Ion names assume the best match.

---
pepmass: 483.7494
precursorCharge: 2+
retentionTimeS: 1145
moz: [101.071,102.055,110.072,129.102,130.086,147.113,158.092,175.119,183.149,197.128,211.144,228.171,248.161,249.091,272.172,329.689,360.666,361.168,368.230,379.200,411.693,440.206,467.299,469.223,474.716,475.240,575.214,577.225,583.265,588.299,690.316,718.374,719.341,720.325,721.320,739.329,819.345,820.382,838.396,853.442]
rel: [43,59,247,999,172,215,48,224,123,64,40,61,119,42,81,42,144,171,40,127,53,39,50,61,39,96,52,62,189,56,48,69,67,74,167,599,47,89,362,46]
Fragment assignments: {"y1": 147.113, "y2": 248.161, "y3": 379.200, "y7": 739.329, "y8": 838.396, "b2": 228.171, "b6": 588.299, "b7": 719.341, "b8": 820.382, "y1-18": 129.102, "y1-17": 130.086, "y7-18": 721.320, "b2-17": 211.144, "b4-18": 368.230, "precursor-17^2": 475.240}
Matches:
1) KVGTSDMTK (almost certain, 99%)
Modified residues: none
Precursor error: -1.0 ppm
Explained intensity: 60%
Bond coverage: 5 of 8
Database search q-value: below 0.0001
From protein: Cation-independent mannose-6-phosphate receptor (Igf2r, Q07113)
Residues: 2199-2207
Species: Mus musculus

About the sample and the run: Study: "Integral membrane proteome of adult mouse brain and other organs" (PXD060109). Taxon: Mus musculus. The sample: genotype: wild type; material: kidney; extract: integral membrane fraction (carbonate-extracted); time: adult. Proteins were cut into peptides with trypsin.